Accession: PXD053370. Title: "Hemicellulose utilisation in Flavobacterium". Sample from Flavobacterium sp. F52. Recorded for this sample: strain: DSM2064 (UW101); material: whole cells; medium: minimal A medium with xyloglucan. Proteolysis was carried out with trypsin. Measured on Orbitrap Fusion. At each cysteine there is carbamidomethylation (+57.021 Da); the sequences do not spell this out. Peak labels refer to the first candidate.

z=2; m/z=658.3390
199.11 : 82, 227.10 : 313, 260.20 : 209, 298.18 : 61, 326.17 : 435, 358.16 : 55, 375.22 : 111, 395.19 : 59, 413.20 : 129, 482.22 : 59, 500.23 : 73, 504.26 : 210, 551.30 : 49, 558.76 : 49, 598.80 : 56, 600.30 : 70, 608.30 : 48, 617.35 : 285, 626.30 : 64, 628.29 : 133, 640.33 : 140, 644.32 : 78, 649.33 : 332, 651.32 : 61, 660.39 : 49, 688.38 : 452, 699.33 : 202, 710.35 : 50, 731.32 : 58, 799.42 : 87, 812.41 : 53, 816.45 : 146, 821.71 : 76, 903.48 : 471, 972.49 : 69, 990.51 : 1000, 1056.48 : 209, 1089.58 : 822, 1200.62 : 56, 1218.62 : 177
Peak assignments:
y2	260.20
y10-NH3++	600.30
y5	617.35
precursor-H2O++	649.33
b6	699.33
b9	1056.48
Candidate peptides: {"VQEVNEVEEIK": "60%", "anything else": "40%"}